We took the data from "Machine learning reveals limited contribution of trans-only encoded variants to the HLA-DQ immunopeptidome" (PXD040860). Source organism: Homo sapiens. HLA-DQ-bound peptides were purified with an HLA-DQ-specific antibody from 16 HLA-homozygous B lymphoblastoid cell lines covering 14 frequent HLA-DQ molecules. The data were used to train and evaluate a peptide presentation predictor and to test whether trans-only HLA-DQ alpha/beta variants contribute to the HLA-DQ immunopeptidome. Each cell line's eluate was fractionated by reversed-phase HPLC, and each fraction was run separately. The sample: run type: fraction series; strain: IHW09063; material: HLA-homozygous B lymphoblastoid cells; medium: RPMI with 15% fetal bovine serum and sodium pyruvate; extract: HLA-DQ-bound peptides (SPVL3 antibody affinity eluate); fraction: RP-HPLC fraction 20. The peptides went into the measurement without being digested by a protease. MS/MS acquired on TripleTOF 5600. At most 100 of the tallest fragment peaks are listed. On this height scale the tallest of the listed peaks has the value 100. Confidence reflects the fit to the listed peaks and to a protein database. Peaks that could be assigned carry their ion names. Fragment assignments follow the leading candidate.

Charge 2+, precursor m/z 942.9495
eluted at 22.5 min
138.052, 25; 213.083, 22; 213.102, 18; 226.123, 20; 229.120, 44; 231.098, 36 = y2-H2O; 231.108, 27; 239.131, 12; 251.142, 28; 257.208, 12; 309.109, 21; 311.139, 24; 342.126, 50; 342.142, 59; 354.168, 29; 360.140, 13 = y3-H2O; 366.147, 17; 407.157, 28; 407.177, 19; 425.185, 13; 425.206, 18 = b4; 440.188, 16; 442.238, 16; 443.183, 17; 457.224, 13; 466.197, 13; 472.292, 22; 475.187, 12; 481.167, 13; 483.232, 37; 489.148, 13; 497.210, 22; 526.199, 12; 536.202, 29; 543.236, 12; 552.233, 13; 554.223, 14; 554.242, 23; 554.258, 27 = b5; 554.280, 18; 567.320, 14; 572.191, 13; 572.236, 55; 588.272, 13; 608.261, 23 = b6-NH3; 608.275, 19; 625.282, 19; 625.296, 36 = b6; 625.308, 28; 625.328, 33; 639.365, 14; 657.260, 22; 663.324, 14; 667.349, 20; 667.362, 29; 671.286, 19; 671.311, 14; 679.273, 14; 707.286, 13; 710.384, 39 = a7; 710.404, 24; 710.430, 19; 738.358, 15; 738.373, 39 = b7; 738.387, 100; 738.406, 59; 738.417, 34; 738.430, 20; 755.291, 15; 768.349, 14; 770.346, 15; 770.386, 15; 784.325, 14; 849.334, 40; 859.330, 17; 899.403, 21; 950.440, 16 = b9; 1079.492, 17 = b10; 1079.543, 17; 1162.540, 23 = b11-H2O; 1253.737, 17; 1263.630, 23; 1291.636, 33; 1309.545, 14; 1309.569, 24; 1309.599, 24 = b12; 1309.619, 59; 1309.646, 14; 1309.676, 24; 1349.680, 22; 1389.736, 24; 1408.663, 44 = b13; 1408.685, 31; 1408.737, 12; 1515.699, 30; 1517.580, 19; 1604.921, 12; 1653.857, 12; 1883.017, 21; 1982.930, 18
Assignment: APQQEALPDETEVVEET
Confidence: 90%
Modifications: none; Taxon: Homo sapiens; Precursor neutral mass: 1883.884 Da